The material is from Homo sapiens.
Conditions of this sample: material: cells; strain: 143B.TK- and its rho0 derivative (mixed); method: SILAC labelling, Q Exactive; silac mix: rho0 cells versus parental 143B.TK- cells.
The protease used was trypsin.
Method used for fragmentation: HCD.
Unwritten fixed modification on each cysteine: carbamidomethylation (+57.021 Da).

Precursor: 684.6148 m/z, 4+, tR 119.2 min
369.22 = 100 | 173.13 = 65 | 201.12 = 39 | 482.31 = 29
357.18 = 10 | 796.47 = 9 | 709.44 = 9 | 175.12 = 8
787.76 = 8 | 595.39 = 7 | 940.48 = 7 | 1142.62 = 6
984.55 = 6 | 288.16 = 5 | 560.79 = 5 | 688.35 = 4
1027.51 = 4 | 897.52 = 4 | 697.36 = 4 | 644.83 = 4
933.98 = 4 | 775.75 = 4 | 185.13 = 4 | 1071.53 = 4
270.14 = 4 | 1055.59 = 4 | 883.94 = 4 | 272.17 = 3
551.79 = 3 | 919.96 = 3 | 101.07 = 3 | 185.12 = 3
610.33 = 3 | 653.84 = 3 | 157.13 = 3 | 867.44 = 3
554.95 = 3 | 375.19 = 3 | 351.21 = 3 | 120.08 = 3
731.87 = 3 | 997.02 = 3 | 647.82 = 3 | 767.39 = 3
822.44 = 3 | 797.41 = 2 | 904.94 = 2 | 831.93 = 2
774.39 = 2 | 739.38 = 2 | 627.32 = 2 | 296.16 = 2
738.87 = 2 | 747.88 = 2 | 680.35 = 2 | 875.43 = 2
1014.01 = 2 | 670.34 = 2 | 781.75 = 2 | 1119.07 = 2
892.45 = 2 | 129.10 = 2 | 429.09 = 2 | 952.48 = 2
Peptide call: TVSSPPTSPRPGSAATVSASTSNIIPPR
Certainty: firm, 99%
Mods: none
Formula: C116H195N35O41
Calculated mass: 2734.4250 Da
Precursor error: +1.9 ppm
Matched intensity: 80%
From protein: Signal recognition particle subunit SRP72 (SRP72, O76094)
Observed mass: 2734.430 Da
Order not shown by the fragments: T1-V2, P5-T7, S8-A15
Assignments:
369.22 = 100 "y3" | 173.13 = 65 "a2" | 201.12 = 39 "b2" | 482.31 = 29 "y4"
357.18 = 10 "b4-H2O" | 796.47 = 9 "y7" | 709.44 = 9 "y6" | 175.12 = 8 "y1"
787.76 = 8 "y24^3" | 595.39 = 7 "y5" | 940.48 = 7 "?" | 1142.62 = 6 "y11"
984.55 = 6 "y9" | 288.16 = 5 "b3" | 560.79 = 5 "?" | 688.35 = 4 "b15-H2O^2"
1027.51 = 4 "?" | 897.52 = 4 "y8" | 697.36 = 4 "b15^2" | 644.83 = 4 "?"
933.98 = 4 "?" | 775.75 = 4 "?" | 185.13 = 4 "?" | 1071.53 = 4 "?"
270.14 = 4 "b3-H2O" | 1055.59 = 4 "y10" | 883.94 = 4 "?" | 272.17 = 3 "y2"
551.79 = 3 "?" | 919.96 = 3 "b20^2" | 101.07 = 3 "?" | 185.12 = 3 "y3^2"
610.33 = 3 "?" | 653.84 = 3 "?" | 157.13 = 3 "?" | 867.44 = 3 "b19-H2O^2"
554.95 = 3 "?" | 375.19 = 3 "b4" | 351.21 = 3 "y3-H2O" | 120.08 = 3 "?"
731.87 = 3 "?" | 997.02 = 3 "?" | 647.82 = 3 "?" | 767.39 = 3 "?"
822.44 = 3 "?" | 797.41 = 2 "b17^2" | 904.94 = 2 "?" | 831.93 = 2 "b18-H2O^2"
774.39 = 2 "?" | 739.38 = 2 "b16-H2O^2 isotope" | 627.32 = 2 "?" | 296.16 = 2 "PPT internal"
738.87 = 2 "b16-H2O^2" | 747.88 = 2 "b16^2" | 680.35 = 2 "prec-NH3^4" | 875.43 = 2 "?"
1014.01 = 2 "b22^2" | 670.34 = 2 "b7" | 781.75 = 2 "?" | 1119.07 = 2 "b24-NH3^2"
892.45 = 2 "?" | 129.10 = 2 "?" | 429.09 = 2 "?" | 952.48 = 2 "?"